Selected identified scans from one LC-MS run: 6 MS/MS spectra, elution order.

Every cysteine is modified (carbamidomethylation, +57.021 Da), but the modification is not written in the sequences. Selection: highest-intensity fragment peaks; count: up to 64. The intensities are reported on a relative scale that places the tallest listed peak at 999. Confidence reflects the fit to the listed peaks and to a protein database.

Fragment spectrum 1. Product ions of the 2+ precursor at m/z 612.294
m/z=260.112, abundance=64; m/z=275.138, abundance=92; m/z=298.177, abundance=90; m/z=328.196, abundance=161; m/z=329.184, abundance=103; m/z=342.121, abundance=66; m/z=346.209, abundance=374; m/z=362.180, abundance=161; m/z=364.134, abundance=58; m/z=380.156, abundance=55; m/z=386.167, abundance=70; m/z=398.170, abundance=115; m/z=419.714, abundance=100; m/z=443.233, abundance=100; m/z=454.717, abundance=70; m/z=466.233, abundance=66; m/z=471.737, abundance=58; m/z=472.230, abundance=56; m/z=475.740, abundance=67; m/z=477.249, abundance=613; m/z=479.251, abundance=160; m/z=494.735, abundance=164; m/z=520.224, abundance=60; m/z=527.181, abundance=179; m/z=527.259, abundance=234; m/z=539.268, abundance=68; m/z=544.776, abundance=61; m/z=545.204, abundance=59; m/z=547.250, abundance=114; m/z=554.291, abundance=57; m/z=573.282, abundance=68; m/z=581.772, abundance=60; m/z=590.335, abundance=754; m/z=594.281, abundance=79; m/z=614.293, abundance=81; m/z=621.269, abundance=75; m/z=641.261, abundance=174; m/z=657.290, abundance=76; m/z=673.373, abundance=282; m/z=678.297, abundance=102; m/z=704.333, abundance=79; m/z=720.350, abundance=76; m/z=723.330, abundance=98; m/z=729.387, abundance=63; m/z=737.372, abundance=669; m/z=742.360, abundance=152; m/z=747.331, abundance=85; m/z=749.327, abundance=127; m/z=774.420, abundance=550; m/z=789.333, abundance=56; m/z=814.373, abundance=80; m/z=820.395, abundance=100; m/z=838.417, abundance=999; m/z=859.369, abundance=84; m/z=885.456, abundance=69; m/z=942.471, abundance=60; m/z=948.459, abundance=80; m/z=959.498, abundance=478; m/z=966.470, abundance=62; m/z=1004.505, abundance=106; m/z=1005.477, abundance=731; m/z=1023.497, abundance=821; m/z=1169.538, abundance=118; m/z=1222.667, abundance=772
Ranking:
- AEGQTM[+15.9949]LMQAK - 0.99
Intensity explained: 60% | Order not fixed by the main ion series: A1-E2, Q9-K11
Assignments: 328.196 y3-H2O; 329.184 y3-NH3; 346.209 y3; 386.167 b4; 419.714 y7 2+; 477.249 y4; 520.224 int(M[+15.9949]LMQ); 590.335 y5; 673.373 y6-CH4SO; 720.350 y6-NH3; 737.372 y6; 747.331 b7; 774.420 y7-CH4SO; 814.373 b8-CH4SO; 838.417 y7; 948.459 y8-H2O; 959.498 y9-CH4SO; 966.470 y8; 1005.477 y9-H2O; 1023.497 y9

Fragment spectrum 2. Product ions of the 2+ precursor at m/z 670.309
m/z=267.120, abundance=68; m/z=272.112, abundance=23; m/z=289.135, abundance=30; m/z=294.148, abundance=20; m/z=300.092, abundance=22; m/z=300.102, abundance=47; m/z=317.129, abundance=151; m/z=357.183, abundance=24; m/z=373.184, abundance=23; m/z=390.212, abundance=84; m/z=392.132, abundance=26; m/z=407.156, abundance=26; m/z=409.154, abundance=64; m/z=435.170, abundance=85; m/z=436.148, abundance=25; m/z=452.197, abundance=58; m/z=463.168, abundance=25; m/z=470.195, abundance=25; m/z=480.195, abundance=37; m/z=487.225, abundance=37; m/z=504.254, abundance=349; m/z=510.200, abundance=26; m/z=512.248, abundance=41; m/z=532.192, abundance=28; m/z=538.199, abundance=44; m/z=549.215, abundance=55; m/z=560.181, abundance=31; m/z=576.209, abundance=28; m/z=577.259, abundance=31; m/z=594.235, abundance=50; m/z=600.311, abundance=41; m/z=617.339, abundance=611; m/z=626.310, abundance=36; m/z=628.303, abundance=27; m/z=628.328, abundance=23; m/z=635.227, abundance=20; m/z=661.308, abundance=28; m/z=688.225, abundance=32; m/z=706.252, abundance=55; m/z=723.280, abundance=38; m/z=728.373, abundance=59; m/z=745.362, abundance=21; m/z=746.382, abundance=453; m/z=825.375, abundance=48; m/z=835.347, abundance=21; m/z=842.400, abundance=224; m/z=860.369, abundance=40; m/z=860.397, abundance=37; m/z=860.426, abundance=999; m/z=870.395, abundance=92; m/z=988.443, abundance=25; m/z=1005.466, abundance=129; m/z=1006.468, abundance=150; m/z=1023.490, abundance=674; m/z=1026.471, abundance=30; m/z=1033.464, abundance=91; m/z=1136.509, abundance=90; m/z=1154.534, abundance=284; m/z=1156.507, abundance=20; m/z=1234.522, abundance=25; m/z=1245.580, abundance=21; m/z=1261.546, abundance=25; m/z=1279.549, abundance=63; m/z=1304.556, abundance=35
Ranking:
- ANMYNELNNTR - 0.99
Intensity explained: 72% | Order not fixed by the main ion series: A1-N2, N9-R11
Assignments: 289.135 a3; 300.102 b3-NH3; 317.129 b3; 373.184 y3-NH3; 390.212 y3; 407.156 int(YNE); 409.154 int(NMY); 452.197 a4; 463.168 b4-NH3; 480.195 b4; 487.225 y4-NH3; 504.254 y4; 512.248 y8 2+; 538.199 int(MYNE); 594.235 b5; 600.311 y5-NH3; 617.339 y5; 661.308 prec-H2O 2+; 706.252 b6-NH3; 723.280 b6; 728.373 y6-H2O; 746.382 y6; 860.426 y7; 1006.468 y8-NH3; 1023.490 y8; 1154.534 y9

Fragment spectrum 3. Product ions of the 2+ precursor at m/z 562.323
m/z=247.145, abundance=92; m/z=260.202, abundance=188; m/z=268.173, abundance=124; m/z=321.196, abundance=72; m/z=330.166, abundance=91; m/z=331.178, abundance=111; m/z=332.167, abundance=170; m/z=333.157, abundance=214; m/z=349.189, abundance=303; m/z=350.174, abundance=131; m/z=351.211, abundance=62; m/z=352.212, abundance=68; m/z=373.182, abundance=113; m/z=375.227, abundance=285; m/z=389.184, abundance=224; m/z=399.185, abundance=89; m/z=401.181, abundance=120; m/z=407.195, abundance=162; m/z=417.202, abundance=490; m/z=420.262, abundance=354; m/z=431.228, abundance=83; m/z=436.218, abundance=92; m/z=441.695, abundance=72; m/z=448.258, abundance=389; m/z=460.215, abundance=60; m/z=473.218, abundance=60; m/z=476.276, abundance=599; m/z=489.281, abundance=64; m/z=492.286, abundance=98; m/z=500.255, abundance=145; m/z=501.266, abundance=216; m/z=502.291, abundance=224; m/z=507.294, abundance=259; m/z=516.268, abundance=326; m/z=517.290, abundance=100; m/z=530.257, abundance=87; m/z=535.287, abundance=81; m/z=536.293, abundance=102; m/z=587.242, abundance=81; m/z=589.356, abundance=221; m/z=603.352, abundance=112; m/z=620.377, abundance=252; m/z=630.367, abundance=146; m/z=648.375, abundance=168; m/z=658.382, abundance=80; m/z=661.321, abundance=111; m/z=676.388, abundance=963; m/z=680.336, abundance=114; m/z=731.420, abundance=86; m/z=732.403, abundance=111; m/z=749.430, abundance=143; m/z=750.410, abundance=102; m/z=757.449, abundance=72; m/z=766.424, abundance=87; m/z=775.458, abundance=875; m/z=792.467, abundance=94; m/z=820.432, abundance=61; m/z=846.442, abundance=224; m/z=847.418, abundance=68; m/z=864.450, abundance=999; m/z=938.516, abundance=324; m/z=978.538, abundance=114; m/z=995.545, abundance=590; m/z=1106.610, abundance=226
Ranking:
- KGYVSITDIK - 0.99
Intensity explained: 69% | Order not fixed by the main ion series: I9-K10
Assignments: 321.196 a3; 330.166 int(ITD); 331.178 b3-H2O; 332.167 b3-NH3; 349.189 b3; 350.174 int(YVS); 375.227 y3; 407.195 int(GYVS); 417.202 int(SITD); 420.262 a4; 431.228 b4-NH3; 448.258 b4; 476.276 y4; 507.294 a5; 535.287 b5; 589.356 y5; 620.377 a6; 630.367 b6-H2O; 648.375 b6; 658.382 y6-H2O; 676.388 y6; 731.420 b7-H2O; 732.403 b7-NH3; 749.430 b7; 757.449 y7-H2O; 775.458 y7; 846.442 b8-H2O; 847.418 b8-NH3; 864.450 b8; 938.516 y8; 995.545 y9

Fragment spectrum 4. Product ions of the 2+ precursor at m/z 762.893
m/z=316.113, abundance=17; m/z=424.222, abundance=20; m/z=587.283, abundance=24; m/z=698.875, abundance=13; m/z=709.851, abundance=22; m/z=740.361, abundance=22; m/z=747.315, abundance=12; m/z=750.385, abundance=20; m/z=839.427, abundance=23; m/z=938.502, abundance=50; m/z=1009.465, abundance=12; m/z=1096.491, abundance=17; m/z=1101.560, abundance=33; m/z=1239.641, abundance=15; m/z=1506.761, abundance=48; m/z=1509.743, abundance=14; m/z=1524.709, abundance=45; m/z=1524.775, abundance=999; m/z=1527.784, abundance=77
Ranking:
- ERPELDVVYYNK - 0.90
Intensity explained: 80% | Order not fixed by the main ion series: E1-R2, P3-D6, Y10-K12
Assignments: 424.222 y3; 587.283 y4; 740.361 b6; 839.427 b7; 938.502 b8; 1101.560 b9; 1239.641 y10; 1524.775 prec

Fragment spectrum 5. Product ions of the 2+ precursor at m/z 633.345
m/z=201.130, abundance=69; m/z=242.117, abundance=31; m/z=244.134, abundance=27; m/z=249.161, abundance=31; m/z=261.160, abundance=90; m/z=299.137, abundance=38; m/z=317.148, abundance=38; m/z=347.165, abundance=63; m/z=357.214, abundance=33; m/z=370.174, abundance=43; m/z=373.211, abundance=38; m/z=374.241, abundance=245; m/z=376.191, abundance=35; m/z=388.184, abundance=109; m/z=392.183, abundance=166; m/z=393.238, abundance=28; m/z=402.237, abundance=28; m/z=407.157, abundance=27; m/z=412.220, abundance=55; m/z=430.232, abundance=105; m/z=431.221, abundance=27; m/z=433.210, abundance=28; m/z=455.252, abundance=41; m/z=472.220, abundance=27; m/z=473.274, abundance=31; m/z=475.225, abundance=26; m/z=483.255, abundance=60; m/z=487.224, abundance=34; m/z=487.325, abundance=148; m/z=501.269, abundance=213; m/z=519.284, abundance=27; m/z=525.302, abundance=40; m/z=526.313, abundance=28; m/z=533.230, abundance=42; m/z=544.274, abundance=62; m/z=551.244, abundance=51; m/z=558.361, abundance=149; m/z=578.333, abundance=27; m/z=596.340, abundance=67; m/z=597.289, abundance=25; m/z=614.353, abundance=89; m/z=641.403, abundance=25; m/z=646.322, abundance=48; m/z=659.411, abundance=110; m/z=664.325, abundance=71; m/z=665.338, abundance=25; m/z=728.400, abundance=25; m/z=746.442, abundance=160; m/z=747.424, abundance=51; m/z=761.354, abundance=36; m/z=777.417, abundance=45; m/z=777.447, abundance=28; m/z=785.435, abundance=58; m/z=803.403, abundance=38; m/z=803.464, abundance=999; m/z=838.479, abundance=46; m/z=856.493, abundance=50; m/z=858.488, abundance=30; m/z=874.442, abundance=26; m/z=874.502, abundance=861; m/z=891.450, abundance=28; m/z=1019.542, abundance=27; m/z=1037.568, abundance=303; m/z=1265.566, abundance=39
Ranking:
- DLYAGSTAIINK - 0.99
Intensity explained: 61% | Order not fixed by the main ion series: D1-L2, I10-K12
Assignments: 244.134 y2-NH3; 317.148 int(AGST); 357.214 y3-NH3; 373.211 int(STAI); 374.241 y3; 392.183 b3; 402.237 y8 2+; 487.325 y4; 519.284 y10 2+; 558.361 y5; 641.403 y6-H2O; 659.411 y6; 746.442 y7; 761.354 b8-H2O; 803.464 y8; 856.493 y9-H2O; 874.442 b9-H2O; 874.502 y9; 1037.568 y10

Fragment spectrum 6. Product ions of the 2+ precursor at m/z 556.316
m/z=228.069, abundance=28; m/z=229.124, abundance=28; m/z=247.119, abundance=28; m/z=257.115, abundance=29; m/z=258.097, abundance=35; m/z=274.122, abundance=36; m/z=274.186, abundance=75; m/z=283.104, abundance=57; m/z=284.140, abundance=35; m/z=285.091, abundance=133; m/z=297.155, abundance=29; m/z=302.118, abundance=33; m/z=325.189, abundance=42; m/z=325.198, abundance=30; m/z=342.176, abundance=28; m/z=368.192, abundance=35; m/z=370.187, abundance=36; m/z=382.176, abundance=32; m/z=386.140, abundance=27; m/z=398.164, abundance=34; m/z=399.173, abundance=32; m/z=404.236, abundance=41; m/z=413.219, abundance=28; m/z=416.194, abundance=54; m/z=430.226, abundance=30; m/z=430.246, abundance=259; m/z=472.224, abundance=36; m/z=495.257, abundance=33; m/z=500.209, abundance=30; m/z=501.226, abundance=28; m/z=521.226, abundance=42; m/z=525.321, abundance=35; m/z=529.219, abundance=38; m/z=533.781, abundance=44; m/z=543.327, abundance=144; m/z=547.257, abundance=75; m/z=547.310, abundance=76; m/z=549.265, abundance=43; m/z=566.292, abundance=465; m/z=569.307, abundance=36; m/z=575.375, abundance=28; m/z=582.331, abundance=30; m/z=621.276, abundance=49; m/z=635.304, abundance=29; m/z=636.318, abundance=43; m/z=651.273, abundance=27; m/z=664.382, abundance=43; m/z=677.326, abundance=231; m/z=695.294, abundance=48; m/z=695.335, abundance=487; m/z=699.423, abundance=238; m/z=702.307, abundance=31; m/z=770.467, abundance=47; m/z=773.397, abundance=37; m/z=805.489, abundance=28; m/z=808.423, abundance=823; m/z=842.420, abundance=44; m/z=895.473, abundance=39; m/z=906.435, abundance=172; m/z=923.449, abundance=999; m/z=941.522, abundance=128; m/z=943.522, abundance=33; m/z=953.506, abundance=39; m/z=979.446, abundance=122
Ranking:
- GIGNAGVLPWK - 0.99
Intensity explained: 17% | Order not fixed by the main ion series: G1-I2, G3-N4, G6-V7, P9-K11
Assignments: 342.176 b4; 413.219 b5; 430.246 y3; 525.321 y4-H2O; 543.327 y4; 547.310 prec-H2O 2+; 569.307 b7; 664.382 b8-H2O; 699.423 y6; 770.467 y7; 941.522 y9
Further peaks fit a co-eluting peptide: WDLEYEVR (2+, m/z 555.27): 274.186 y2; 566.292 y4; 695.335 y5; 808.423 y6; 923.449 y7

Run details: The digest was prepared with trypsin. Spectra were acquired on timsTOF Pro.